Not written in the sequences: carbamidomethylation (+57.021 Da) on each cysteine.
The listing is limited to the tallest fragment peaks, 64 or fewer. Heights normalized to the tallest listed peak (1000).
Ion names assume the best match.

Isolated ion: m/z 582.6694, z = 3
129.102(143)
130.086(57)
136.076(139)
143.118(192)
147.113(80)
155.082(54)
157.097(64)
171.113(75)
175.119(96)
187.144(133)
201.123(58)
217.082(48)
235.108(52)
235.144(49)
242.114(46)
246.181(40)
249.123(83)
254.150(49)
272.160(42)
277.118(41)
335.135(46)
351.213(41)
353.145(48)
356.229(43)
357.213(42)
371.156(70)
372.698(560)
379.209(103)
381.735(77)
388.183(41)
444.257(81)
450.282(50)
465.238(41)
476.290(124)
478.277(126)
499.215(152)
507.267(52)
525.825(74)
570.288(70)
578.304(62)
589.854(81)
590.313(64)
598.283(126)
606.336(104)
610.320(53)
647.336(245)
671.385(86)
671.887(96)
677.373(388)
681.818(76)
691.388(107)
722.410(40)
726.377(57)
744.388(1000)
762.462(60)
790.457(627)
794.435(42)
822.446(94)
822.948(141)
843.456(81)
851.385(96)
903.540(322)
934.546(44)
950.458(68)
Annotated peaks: y1 +K 147.113; y2 +V 246.181; y5 +SEQ 590.313; y6 +G 647.336; y7 +P 744.388; y7(2+) 372.698; y8 +V 843.456; b2 +VA 171.113; b4 +AH 379.209; b5 +V 478.277; b6 +Q 606.336; b7 +A 677.373; b8 +L 790.457; b9 +I 903.540; y1-H2O 129.102; y1-NH3 130.086; y3-H2O 356.229; y3-NH3 357.213; y7-H2O 726.377; a2 143.118; a4 351.213; a5 450.282; a8 762.462; internal-PG 155.082; internal-SE 217.082; internal-PGS 242.114; internal-VPG 254.150; internal-PGSE 371.156; internal-PGSEQ 499.215; internal-PGSEQV 598.283
Shortlist:
  VAAHVQALIVPGSEQVK - very high
PTMs: none | Formula: C78H132N22O23 | Theoretical neutral mass: 1744.9836 Da | Mass error: +1.6 ppm | Intensity explained: 67% | Cleavages seen: 12 of 16 | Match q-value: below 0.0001 | Precursor neutral mass: 1744.986 Da

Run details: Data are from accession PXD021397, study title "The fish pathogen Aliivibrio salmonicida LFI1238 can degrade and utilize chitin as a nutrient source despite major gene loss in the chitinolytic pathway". Biological source: Aliivibrio salmonicida LFI1238. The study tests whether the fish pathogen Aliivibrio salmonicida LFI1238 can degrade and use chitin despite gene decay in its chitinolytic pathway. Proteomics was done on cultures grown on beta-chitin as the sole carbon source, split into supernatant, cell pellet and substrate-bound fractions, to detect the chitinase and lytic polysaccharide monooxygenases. Experimental condition: strain: LFI1238; medium: minimal medium with 1% beta-chitin as sole carbon source; time: mid-exponential phase. The peptides come from proteins digested with trypsin. How were the spectra acquired? On Q Exactive, using HCD.